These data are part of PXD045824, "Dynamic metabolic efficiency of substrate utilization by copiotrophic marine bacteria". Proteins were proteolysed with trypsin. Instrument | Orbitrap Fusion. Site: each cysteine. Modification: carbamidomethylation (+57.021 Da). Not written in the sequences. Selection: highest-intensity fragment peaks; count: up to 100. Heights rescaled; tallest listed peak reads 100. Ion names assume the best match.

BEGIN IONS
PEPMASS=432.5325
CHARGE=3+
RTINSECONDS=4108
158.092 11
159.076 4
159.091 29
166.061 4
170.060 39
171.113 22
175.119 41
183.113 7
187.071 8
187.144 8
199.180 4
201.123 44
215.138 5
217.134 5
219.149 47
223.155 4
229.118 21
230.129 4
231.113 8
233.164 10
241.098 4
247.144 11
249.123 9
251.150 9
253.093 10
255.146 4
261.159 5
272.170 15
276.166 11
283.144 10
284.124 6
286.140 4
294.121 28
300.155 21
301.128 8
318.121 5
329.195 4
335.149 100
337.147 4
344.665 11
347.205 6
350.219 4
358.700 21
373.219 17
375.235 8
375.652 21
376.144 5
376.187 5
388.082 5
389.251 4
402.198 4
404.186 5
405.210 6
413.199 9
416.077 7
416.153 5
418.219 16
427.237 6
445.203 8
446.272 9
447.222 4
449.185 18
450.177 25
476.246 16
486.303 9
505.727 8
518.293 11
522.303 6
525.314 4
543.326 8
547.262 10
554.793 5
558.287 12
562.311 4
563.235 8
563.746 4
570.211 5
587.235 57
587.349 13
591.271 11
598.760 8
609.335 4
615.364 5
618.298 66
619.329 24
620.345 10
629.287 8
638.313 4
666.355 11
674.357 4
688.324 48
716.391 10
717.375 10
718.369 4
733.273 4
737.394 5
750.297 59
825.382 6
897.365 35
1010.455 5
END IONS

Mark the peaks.
175.119: y(1) +R | 335.149: y(2) +C | 450.177: y(3) +D | 587.235: y(4) +H | 294.121: y(4)^2 | 750.297: y(5) +Y | 375.652: y(5)^2 | 897.365: y(6) +F | 449.185: y(6)^2 | 1010.455: y(7) +L | 505.727: y(7)^2 | 598.760: y(9)^2 +AD | 171.113: b(2) +VA | 286.140: b(3) +D | 158.092: y(1)-NH3 | 318.121: y(2)-NH3 | 570.211: y(4)-NH3 | 733.273: y(5)-NH3 | 300.155: internal ADL | 376.187: internal DLF | 416.153: internal YHD | 447.222: internal ADLF

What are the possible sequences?
VADLFYHDCR (firm)

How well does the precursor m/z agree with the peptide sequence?
Calc. m/z 432.5328, error -0.6 ppm.

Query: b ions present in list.
b2 and b3.

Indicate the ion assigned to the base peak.
The ion y(2) gives the peak at m/z 335.149; it corresponds to the last 2 residues (CR), charge 1+.